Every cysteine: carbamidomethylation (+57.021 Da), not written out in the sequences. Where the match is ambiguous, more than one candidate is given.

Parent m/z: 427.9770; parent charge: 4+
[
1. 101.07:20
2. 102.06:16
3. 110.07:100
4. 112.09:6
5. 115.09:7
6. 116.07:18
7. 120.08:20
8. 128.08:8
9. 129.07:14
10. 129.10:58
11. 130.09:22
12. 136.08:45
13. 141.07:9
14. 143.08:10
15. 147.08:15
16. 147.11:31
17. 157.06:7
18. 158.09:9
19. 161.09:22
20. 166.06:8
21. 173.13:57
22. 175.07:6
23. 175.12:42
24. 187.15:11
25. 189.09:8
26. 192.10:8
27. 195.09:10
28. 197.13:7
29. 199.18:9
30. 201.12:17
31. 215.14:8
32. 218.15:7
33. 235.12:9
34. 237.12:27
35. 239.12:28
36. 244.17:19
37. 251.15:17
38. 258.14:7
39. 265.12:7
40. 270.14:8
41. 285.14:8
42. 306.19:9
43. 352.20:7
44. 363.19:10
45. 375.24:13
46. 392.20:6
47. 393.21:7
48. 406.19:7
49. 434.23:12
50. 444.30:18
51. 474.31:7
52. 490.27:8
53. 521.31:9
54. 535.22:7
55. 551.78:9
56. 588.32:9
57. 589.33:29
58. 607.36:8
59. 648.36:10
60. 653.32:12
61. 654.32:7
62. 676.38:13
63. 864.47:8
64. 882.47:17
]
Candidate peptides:
#1 TSSSLIHTPHTLASEK | near certain, 99%
Mass error: -0.2 ppm | Intensity explained: 37% | Cleavages seen: 8 of 15 | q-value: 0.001 | From protein: 5-methyltetrahydropteroyltriglutamate--homocysteine S-methyltransferase (met-8, Q1K5P6) | Organism: Neurospora crassa | Specificity: one end was not made by the enzyme | Order not fixed by the main ion series: T1-S2, S3-I6, H7-T8, T11-L12, S14-E15
Fragment assignments:
Imm-E: 102.06
Imm-H: 110.07
y1-H2O: 129.10
y1-NH3: 130.09
y1: 147.11
a2: 161.09
b2: 189.09
y2-H2O: 258.14
int(IHT): 352.20
y3: 363.19
y7²⁺: 393.21
y4: 434.23
y10-H2O²⁺: 551.78
b6: 589.33
y6: 648.36
y8-H2O: 864.47
y8: 882.47

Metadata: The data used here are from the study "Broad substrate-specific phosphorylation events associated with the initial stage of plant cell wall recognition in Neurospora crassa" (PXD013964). Organism of origin: Neurospora crassa. Proteolytic enzyme: trypsin. Spectrometer: Q Exactive.